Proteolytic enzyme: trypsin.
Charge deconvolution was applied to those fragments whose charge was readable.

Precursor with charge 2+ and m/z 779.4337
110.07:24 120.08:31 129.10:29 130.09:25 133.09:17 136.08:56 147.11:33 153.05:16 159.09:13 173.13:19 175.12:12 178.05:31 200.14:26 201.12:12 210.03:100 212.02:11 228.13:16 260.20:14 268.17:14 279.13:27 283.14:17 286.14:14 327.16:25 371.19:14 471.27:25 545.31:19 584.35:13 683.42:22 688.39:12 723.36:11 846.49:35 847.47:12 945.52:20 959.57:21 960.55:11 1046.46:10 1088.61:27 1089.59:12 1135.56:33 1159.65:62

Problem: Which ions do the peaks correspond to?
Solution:
mz,ion
175.12,y1 +R
471.27,y4 +PQA
584.35,y5 +L
683.42,y6 +V
846.49,y7 +Y
959.57,y8 +L
1088.61,y9 +E
1159.65,y10 +A
286.14,b3 +VGE
129.10,a2
136.08,imm Y

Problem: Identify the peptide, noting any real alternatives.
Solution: VGEIAELYVLPQAR (firm)

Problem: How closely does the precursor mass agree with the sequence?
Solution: m/z calculated: 779.4354. Resulting error: -2.2 ppm.

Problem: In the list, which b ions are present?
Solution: b3.